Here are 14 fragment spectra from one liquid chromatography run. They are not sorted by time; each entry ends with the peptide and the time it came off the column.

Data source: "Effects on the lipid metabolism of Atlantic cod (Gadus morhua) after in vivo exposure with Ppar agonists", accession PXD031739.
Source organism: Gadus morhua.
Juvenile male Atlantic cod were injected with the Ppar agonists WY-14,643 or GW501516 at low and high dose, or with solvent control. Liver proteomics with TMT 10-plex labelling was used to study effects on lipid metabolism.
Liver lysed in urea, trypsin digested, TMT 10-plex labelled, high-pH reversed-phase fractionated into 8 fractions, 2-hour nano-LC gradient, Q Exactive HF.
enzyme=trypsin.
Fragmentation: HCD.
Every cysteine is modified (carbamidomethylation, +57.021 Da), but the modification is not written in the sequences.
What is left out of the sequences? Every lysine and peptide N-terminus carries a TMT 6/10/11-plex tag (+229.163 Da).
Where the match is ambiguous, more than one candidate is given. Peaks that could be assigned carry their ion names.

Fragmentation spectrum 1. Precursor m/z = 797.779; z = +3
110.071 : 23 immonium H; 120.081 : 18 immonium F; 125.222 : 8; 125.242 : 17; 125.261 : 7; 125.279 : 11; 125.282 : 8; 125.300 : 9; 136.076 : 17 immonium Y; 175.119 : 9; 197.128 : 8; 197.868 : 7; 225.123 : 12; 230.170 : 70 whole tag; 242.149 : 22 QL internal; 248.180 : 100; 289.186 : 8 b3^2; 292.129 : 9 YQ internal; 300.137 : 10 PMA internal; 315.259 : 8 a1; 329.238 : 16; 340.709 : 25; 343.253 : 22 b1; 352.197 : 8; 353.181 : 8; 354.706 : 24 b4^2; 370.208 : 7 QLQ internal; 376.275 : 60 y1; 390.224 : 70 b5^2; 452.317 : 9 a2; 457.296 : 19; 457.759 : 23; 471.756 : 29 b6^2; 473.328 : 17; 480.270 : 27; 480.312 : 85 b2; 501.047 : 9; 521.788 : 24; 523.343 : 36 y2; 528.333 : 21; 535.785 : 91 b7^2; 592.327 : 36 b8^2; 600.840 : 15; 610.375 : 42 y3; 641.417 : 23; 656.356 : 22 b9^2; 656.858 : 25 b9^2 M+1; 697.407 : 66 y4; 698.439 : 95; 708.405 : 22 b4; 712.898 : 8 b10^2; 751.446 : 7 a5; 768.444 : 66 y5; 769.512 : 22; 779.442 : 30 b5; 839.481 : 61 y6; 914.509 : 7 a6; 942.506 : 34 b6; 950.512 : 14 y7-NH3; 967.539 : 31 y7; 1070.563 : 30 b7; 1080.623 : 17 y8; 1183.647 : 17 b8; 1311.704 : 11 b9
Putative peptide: IHPMAYQLQLQAASSFK
Match confidence: 0.99
Eluted at 68.1 min

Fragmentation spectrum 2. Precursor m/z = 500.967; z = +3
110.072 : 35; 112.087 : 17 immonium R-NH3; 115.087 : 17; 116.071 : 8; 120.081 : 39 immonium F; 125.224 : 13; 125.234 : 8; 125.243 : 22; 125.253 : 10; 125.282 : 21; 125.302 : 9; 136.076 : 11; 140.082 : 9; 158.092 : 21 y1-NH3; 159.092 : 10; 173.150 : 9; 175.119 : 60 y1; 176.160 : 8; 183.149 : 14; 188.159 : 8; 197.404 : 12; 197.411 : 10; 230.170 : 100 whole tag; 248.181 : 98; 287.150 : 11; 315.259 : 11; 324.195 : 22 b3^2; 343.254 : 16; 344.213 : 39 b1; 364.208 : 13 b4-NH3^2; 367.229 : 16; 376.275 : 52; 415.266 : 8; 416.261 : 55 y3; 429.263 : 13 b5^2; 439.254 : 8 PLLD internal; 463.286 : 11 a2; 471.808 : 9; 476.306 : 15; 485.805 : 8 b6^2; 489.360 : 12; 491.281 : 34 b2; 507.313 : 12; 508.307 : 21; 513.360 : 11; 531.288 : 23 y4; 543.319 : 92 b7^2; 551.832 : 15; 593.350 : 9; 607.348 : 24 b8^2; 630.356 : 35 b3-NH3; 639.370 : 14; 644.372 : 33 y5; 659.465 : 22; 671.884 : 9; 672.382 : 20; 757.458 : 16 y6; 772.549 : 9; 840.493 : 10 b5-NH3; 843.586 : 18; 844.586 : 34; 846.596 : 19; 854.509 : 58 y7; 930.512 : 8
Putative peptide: NFRPLLDQLR
Match confidence: 0.99
Eluted at 58.3 min

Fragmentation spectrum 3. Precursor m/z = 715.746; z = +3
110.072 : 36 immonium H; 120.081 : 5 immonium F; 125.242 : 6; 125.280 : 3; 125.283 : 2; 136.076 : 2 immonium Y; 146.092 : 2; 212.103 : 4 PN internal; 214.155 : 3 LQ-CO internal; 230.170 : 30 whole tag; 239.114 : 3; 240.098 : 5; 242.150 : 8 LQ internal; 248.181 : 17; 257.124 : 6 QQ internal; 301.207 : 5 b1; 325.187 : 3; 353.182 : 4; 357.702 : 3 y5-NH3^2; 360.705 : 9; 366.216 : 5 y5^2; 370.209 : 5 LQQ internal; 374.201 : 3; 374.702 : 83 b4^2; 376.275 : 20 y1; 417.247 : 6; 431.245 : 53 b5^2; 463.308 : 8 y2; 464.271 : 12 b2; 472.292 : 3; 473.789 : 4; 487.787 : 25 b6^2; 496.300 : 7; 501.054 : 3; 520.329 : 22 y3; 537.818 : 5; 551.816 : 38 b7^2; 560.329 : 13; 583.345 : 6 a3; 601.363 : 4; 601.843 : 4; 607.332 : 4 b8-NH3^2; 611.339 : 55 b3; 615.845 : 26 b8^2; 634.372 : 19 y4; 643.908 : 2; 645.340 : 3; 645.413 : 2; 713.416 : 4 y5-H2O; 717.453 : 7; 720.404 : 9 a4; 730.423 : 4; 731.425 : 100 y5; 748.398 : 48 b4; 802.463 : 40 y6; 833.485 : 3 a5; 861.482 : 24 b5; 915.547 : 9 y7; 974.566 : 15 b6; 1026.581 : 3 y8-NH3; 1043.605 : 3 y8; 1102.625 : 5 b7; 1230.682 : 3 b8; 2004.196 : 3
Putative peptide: AYFHLLQQIAPNGSK
Match confidence: 0.99
Eluted at 70.6 min

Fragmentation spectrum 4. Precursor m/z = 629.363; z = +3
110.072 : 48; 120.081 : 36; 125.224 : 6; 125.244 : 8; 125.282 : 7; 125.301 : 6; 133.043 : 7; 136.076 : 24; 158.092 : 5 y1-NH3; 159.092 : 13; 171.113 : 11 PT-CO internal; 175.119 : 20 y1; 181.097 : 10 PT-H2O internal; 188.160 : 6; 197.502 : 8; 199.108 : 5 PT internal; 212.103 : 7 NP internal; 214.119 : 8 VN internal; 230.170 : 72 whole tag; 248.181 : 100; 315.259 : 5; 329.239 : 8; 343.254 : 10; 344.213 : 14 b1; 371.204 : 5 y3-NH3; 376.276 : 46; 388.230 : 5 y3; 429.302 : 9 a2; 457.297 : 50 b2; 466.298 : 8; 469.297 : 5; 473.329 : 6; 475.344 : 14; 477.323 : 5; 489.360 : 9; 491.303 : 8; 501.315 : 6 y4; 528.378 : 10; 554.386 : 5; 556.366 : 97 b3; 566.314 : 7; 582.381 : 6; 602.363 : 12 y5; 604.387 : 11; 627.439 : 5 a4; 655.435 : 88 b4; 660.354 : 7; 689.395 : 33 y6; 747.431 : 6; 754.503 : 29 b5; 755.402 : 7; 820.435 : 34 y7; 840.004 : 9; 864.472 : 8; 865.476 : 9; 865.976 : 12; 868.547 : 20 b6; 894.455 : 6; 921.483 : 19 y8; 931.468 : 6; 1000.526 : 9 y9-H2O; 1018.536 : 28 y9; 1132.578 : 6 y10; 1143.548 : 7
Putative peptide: NLVVVNPTMSTLNVR
Match confidence: 0.99
Eluted at 68.2 min

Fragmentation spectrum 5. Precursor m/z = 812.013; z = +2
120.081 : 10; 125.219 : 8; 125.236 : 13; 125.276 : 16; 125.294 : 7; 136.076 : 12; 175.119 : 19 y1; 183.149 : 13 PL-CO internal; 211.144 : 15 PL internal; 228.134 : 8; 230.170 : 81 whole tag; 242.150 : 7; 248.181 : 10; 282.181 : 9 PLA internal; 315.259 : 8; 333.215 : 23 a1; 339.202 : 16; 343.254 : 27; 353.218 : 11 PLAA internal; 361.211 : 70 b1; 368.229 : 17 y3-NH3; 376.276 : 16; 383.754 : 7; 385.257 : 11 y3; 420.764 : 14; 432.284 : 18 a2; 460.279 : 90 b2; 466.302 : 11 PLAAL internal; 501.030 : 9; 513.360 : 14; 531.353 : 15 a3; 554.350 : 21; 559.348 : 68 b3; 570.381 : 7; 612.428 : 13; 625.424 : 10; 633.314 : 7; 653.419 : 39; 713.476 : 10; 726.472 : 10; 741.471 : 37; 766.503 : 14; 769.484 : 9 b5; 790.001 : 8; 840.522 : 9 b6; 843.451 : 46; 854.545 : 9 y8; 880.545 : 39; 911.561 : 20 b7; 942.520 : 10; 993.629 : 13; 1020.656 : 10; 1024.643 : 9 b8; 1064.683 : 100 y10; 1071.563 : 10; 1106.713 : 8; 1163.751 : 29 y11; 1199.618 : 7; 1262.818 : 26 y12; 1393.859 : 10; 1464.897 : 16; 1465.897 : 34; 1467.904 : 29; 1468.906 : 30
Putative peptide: MVVPLAALLTPLR
Match confidence: 0.99
Probably co-isolated: LPNVINILQQEVPIQICGR (3+, m/z 811.80): b3 at 554.350; y5 at 633.314; b4 at 653.419; b5 at 766.503; y7 at 843.451; b6 at 880.545; y8 at 942.520; b7 at 993.629; y9 at 1071.563; b8 at 1106.713; y10 at 1199.618
Eluted at 89.5 min

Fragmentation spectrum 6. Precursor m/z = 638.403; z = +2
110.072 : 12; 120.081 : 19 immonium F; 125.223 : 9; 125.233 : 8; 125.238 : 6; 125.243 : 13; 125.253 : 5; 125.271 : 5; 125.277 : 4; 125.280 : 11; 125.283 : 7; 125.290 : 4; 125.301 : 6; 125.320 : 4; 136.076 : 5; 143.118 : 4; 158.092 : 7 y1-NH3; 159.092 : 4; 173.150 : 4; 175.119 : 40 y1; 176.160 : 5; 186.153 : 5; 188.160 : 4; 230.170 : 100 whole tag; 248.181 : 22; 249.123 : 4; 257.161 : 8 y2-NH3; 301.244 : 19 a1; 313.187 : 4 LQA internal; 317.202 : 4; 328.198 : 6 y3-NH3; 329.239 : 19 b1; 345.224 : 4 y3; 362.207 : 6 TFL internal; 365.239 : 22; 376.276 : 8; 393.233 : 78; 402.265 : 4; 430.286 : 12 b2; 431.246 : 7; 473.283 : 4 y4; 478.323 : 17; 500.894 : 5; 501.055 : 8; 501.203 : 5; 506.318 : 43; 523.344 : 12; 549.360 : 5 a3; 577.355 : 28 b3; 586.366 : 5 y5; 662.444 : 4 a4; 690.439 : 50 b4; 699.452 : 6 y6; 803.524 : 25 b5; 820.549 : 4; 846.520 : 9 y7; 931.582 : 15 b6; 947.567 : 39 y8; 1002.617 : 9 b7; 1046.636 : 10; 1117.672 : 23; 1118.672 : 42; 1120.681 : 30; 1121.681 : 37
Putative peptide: VTFLLQAVR
Match confidence: 0.99
Eluted at 77.4 min

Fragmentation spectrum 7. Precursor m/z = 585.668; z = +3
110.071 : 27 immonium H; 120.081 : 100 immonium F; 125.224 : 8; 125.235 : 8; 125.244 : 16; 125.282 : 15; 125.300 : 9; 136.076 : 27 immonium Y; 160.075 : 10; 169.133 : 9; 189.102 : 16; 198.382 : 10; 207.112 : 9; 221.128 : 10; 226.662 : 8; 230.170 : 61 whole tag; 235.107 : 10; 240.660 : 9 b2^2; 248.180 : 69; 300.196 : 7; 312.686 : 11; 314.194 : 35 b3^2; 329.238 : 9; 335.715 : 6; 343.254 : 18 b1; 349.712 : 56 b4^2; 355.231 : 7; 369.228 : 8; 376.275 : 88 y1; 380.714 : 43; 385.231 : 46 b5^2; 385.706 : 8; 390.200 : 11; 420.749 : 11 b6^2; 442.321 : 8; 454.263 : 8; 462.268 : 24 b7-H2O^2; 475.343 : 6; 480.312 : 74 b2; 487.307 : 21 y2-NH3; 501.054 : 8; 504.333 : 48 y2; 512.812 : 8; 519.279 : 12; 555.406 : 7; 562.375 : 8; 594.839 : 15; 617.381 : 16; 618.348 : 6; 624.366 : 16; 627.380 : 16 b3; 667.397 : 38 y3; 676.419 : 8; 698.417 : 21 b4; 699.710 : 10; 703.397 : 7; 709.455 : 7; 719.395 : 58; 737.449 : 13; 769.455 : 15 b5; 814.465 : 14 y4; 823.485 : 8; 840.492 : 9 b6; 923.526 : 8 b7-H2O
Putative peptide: LHFAAATFYQK
Match confidence: 0.90
Probably co-isolated: SHLGLPVFNSVK (3+, m/z 586.03): b2 at 454.263; y2 at 475.343; y3 at 562.375; b4 at 624.366; y4 at 676.419; b5 at 737.449; y5 at 823.485
Eluted at 58.8 min

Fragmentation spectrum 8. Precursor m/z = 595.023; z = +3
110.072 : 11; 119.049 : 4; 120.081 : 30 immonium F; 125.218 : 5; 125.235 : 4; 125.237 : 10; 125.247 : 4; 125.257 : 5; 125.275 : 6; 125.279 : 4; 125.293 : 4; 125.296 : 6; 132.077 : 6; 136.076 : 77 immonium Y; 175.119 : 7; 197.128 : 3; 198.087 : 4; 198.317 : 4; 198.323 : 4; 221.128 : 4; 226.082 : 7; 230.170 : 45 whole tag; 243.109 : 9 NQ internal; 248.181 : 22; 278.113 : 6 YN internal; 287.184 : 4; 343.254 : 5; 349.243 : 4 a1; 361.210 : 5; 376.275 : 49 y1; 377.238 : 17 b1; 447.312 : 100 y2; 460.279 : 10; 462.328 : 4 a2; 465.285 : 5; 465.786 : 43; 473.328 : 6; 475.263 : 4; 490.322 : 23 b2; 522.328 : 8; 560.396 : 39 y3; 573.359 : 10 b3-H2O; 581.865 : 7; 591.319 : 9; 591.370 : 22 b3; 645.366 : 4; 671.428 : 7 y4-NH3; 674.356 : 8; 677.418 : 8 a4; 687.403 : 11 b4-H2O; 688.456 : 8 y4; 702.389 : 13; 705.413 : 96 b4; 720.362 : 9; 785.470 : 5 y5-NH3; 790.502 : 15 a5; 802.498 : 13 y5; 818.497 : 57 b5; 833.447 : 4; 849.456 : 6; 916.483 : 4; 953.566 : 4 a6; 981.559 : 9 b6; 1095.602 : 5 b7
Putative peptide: FITNLYNQLAK
Match confidence: 0.99
Eluted at 79.6 min

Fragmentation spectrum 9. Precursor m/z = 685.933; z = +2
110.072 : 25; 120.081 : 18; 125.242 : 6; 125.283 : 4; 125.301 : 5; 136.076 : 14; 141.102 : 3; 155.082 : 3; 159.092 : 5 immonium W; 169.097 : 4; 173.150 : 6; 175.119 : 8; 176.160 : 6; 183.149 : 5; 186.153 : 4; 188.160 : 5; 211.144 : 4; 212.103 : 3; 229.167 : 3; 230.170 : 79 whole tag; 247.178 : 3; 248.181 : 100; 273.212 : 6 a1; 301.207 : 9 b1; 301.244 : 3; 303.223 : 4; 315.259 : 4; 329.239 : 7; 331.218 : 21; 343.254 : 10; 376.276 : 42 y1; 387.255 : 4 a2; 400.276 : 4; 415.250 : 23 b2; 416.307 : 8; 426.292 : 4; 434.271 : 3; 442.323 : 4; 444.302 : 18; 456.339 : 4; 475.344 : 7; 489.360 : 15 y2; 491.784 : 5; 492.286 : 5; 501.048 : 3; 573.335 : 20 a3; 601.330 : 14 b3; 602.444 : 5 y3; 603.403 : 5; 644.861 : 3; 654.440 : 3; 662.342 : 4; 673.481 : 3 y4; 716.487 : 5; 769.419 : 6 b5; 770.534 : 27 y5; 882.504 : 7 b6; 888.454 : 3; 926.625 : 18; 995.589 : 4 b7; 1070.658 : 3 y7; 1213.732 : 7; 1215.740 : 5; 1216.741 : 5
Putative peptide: ANWPALIK
Match confidence: 0.99
Eluted at 68.2 min

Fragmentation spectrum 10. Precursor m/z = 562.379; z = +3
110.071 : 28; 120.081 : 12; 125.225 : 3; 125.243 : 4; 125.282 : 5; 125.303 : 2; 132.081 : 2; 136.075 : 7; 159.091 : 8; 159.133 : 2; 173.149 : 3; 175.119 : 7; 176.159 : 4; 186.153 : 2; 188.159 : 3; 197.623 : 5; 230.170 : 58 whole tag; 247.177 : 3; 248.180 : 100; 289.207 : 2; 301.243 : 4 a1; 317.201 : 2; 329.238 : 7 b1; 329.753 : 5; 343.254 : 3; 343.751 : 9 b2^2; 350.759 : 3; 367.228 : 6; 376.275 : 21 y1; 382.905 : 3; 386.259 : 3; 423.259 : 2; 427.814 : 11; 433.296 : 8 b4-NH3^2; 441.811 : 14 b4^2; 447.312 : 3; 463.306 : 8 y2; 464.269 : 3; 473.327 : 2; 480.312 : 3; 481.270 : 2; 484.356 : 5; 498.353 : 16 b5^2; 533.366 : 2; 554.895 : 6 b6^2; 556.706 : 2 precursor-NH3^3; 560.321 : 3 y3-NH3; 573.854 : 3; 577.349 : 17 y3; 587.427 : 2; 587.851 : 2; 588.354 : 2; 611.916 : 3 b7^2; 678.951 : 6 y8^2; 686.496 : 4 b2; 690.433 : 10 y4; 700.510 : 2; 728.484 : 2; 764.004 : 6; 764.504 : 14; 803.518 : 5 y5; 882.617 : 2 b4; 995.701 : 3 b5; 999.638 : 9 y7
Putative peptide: VKPVLLNSK
Match confidence: 0.85
Also possible: VKPVLINSK (0.10)
Eluted at 45.0 min

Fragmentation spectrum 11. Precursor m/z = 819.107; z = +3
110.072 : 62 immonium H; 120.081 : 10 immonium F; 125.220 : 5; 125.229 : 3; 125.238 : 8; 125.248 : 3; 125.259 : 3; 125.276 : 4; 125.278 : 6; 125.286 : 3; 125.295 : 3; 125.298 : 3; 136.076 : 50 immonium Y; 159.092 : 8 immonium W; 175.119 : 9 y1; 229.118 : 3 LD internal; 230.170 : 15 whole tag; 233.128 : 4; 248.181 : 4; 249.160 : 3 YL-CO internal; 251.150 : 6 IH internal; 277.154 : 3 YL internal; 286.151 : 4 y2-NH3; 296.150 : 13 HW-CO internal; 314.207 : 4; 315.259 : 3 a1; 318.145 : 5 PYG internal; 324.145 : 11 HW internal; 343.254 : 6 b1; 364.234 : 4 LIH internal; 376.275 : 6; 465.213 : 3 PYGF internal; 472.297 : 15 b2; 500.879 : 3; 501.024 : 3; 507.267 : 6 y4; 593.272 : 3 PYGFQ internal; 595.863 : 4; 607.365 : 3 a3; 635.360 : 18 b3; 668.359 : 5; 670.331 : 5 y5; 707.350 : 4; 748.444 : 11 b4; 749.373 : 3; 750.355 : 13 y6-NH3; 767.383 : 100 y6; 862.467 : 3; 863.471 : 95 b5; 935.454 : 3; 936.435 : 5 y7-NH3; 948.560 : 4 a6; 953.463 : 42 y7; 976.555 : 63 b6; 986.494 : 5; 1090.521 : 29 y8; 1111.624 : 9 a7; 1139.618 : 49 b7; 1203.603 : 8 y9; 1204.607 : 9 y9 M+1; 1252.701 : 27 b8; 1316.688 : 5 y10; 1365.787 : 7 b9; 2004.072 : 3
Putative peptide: LEYLDLYLIHWPYGFQR
Match confidence: 0.99
Eluted at 87.9 min

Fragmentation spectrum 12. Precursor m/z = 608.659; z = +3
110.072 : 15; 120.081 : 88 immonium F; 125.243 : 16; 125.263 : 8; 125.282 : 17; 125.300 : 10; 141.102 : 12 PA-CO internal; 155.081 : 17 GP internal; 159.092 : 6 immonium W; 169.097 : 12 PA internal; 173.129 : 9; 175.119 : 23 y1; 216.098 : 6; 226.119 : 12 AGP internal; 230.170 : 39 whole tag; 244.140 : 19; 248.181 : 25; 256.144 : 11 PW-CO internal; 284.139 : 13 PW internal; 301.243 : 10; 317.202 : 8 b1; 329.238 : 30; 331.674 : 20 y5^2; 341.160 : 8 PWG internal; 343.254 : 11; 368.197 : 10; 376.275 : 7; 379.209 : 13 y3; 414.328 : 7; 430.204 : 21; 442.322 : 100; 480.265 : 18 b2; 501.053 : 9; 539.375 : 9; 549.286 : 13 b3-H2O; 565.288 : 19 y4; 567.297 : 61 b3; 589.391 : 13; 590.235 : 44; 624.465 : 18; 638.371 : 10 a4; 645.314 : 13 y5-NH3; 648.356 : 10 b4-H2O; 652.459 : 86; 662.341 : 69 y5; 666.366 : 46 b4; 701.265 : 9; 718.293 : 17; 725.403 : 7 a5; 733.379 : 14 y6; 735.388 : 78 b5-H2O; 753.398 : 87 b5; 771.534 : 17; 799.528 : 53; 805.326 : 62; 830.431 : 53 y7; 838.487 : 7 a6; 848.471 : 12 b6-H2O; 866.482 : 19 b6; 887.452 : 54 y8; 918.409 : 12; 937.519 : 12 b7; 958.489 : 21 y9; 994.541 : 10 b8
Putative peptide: SYSVSLAGPAPWGFR
Match confidence: 0.99
Eluted at 76.2 min

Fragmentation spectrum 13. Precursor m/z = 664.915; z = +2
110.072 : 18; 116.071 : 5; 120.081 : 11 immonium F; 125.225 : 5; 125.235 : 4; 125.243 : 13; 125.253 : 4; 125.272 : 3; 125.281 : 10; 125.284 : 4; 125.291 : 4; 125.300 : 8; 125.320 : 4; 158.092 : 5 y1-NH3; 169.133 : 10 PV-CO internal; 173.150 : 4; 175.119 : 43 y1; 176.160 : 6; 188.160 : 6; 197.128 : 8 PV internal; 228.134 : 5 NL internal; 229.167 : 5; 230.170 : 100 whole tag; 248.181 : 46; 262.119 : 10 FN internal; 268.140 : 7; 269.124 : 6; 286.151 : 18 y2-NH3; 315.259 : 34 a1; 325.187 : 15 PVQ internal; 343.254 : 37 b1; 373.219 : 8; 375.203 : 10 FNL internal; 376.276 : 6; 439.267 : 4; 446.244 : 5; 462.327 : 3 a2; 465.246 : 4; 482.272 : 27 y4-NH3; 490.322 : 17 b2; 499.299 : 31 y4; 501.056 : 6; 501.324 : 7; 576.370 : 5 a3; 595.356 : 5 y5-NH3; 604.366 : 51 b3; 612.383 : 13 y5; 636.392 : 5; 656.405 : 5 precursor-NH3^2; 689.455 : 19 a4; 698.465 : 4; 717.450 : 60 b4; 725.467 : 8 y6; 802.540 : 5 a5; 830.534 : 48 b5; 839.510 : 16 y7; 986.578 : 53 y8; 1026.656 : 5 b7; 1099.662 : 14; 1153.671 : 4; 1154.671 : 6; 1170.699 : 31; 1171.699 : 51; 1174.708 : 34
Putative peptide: IFNLLPVQR
Match confidence: 0.99
Eluted at 78.5 min

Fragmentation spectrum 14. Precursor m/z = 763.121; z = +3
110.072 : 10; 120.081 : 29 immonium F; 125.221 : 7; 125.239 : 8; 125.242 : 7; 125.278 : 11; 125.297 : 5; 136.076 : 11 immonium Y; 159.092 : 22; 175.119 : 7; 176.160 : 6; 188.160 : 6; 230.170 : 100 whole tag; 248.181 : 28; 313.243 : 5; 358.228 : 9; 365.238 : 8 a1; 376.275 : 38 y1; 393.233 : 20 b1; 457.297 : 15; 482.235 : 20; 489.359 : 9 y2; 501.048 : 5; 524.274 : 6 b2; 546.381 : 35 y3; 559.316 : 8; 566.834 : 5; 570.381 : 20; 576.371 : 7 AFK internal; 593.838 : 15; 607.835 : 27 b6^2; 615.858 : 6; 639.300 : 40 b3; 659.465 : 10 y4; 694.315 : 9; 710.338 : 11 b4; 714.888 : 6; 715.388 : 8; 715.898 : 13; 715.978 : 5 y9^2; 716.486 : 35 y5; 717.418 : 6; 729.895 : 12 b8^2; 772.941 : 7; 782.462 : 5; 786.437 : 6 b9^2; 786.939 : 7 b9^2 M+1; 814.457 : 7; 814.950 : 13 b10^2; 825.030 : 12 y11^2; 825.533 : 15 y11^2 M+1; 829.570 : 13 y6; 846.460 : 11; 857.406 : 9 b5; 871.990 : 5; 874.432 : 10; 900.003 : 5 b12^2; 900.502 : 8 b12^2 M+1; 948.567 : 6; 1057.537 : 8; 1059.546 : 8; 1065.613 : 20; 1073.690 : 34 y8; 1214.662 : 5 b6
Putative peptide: YMDAFKPFLGIGLK
Match confidence: 0.99
Eluted at 82.7 min